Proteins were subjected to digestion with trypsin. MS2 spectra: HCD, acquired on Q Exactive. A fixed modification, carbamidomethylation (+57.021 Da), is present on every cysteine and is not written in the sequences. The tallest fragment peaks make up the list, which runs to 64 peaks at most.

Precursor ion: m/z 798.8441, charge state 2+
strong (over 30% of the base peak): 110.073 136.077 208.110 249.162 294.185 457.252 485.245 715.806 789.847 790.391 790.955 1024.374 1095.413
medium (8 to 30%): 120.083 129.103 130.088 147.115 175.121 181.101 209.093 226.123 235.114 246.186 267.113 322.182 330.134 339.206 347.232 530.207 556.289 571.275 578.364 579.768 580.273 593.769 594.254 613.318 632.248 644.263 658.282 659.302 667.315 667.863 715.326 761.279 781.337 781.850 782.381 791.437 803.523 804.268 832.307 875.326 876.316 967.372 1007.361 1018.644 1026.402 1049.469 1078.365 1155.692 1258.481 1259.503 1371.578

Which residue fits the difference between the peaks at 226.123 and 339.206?
They sit 113.083 apart, and that matches leucine or isoleucine (L/I) (residue mass 113.084).

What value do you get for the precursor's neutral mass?
The m/z less the proton mass (1.00728), all multiplied by 2, is 1595.674 Da.

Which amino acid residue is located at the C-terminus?
M = methionine.

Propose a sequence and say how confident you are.
QPLYAGYCNHENM (prob. 0.99)

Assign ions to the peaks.
136.08: imm(Y), 1024.37: y8, 110.07: imm(H), 715.81: b12-17(2+), 1095.41: y9, 208.11: b2-18, 789.85: precursor-18(2+), 485.25: b4-17, 658.28: b11-18(2+), 1049.47: b9-18, 530.21: y4, 322.18: b3-17, 644.26: y5, 593.77: b10-18(2+), 1007.36: y8-17, 209.09: b2-17, 1258.48: y10, 594.25: b10-17(2+), 556.29: b5-17, 339.21: b3, 1078.37: y9-17, 267.11: int HE, 1371.58: y11, 226.12: b2

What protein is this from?
Beta-hexosaminidase subunit beta (HEXB, P07686), residues 544 to 556.

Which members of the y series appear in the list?
y4, y5, y8, y9, y10 and y11.

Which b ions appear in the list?
b2 and b3.

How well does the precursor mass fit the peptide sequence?
Using the theoretical m/z of 798.8321, one obtains an error of +15.0 ppm.